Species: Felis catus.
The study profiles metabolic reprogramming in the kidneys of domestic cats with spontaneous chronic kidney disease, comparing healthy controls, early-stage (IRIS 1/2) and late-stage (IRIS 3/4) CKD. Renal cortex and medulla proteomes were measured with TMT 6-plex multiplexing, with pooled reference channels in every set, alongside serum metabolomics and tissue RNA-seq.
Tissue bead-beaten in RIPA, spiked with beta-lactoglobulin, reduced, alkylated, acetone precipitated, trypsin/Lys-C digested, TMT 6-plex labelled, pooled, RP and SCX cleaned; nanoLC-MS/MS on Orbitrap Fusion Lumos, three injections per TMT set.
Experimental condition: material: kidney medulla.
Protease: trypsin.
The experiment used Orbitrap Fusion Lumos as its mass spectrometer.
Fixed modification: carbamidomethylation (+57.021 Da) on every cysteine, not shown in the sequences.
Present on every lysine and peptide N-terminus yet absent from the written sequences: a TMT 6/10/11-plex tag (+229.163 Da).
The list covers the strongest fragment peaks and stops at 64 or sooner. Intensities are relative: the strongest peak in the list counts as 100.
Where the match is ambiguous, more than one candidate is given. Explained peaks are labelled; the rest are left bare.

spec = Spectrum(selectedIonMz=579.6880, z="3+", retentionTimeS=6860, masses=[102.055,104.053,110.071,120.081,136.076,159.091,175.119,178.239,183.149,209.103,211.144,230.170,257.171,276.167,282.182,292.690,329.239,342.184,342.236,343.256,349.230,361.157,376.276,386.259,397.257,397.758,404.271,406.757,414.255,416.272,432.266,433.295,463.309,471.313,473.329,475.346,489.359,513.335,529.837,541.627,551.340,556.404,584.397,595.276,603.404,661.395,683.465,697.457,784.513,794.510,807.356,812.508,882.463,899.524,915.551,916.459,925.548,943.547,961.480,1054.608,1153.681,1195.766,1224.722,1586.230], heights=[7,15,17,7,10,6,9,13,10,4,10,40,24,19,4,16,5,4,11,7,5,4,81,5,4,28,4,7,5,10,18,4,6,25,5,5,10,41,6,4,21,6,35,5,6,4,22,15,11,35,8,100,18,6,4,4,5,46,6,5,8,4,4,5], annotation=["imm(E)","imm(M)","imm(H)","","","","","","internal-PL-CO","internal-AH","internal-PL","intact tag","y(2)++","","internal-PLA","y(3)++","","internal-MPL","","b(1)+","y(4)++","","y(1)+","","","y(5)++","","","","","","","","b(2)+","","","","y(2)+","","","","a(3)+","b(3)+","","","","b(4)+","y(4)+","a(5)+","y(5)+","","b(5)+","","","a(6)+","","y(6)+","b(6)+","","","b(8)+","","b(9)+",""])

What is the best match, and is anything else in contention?
#1 LQIVEMPLAHK	very strong

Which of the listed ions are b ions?
b1, b2, b3, b4, b5, b6, b8 and b9.